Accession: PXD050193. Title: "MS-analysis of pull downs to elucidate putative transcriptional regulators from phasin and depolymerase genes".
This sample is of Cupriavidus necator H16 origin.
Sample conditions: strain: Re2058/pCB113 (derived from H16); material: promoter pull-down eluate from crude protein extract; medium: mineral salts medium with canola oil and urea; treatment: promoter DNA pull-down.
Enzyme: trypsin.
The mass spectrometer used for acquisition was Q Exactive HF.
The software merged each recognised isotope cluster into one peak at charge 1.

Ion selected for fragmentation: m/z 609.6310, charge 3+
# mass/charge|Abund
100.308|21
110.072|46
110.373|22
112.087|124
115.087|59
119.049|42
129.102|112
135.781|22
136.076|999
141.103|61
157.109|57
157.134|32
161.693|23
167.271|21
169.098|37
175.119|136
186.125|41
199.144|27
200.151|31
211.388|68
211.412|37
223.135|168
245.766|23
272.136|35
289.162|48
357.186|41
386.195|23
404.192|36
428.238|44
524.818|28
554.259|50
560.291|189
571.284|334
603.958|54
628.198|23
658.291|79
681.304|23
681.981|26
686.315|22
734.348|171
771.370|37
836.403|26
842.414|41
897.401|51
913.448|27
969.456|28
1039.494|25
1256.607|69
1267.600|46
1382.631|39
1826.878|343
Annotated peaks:
mz,ion
112.087,imm(R-NH3)
136.076,imm(Y)
157.109,y1-H2O
175.119,y1
200.151,a2
223.135,y3++
272.136,y2-NH3
289.162,y2
357.186,b3
386.195,y6-NH3++
428.238,y3-NH3
554.259,b5-NH3
560.291,y4
571.284,b5
603.958,prec-NH3+++
658.291,y5-NH3
686.315,y11++
734.348,b6
771.370,y6-NH3
842.414,y7-NH3
897.401,b7
913.448,y8-NH3
1039.494,b9
1256.607,y10
1267.600,b11
1382.631,b12
1826.878,prec
First choice: RAEVDYYAALDDRNR
Estimated confidence: 99%
Could also be: none found
Modified residues: none
Matched intensity: 79%
Bond coverage: 10 of 14
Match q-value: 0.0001
Neutral mass: 1825.871 Da